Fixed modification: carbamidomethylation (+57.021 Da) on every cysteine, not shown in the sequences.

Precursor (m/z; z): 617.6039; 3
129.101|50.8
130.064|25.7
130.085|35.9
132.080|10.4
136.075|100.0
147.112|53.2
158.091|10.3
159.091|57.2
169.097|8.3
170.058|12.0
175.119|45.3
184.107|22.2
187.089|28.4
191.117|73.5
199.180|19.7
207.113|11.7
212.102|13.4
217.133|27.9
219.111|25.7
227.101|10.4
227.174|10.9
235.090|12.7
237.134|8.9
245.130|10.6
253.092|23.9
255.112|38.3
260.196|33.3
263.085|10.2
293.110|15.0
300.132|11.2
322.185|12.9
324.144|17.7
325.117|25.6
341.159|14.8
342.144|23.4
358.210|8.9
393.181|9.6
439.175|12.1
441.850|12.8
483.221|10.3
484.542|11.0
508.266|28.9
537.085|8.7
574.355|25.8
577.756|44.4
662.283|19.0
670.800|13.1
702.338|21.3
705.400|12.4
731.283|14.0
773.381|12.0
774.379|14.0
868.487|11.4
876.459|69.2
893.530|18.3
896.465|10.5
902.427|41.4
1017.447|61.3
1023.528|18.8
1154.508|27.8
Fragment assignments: 175.119: y1 | 322.185: y2 | 508.266: y3 | 702.338: y5 | 773.381: y6 | 902.427: y7 | 1017.447: y8 | 1154.508: y9 | 577.756: y9 2+ | 670.800: y10 2+ | 219.111: b2 | 158.091: y1-NH3 | 662.283: y10-NH3 2+ | 191.117: a2 | 253.092: internal-HD | 293.110: internal-YE | 324.144: internal-WH | 136.075: immonium Y | 159.091: immonium W
ID: FAYEWHDEAGHWFR
Est. probability: 99%
Modifications: none
Calculated monoisotopic mass: 1849.7961 Da
Matched intensity: 45%
Cleavages seen: 10 of 13
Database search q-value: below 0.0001
Protein: 50S ribosomal protein L21 (NITMOv2_1282, A0A0K2G9U1)
Location: 110-123

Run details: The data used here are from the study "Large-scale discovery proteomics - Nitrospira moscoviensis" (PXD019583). Sample source (organism): Nitrospira moscoviensis. The sample: run type: fraction series; strain: M-1; genome: NZ_CP011801.1; material: cells; medium: NOB mineral salts medium with nitrite; setting: membrane bioreactor, steady state; extract: soluble protein fraction, high pH reversed-phase fractionated; fraction: high pH fraction 8. Digested with trypsin. Tandem mass spectra were obtained on Q Exactive.